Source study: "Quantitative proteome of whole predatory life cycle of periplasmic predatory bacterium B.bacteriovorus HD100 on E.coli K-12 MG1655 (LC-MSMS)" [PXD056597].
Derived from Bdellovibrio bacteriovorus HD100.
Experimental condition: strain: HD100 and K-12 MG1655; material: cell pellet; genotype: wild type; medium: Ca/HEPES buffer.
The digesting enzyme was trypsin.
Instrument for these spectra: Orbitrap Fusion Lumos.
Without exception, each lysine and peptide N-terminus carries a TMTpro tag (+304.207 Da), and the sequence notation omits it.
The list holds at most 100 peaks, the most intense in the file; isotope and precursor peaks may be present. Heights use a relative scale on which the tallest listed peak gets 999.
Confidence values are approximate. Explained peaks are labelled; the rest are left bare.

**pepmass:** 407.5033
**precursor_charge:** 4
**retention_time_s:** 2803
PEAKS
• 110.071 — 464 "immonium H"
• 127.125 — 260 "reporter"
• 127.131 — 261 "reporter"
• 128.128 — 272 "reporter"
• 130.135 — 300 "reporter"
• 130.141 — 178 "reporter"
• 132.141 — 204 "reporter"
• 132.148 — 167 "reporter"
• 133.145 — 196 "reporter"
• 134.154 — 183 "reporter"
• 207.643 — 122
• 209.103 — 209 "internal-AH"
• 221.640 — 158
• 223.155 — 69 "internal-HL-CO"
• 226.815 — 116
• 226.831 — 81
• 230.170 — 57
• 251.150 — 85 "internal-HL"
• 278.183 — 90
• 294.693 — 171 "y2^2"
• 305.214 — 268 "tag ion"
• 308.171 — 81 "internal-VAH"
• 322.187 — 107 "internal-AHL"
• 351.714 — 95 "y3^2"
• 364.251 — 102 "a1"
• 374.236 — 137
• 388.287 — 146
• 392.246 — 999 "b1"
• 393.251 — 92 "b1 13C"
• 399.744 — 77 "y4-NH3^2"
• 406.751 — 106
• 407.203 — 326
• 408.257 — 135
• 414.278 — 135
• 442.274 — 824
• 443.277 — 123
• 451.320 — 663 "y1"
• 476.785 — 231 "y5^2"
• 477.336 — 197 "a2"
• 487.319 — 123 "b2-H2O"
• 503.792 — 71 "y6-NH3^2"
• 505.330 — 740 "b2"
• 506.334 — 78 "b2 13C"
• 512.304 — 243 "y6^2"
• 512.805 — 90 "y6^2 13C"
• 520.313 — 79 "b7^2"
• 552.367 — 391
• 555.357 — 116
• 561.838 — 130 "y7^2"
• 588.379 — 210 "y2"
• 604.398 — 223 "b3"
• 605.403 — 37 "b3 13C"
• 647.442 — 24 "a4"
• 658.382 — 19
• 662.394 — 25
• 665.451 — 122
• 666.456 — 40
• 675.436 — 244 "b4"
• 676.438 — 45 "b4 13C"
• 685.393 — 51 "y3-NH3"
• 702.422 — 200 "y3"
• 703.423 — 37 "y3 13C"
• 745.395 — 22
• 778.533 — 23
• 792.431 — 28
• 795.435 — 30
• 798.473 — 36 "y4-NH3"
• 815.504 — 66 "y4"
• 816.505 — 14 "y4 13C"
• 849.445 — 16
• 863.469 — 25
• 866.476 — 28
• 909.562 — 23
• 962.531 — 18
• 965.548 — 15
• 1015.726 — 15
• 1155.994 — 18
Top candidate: SIVAHLNHK
Match probability: 0.99
PTMs: only the fixed ones | Chemical formula: C61[13C]14H125N17[15N]4O18 | Calculated monoisotopic mass: 1625.9863 Da | Mass error: -1.3 ppm | Explained intensity: 71% | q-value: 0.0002 | Observed mass: 1625.984 Da | Stretches of unproven order: none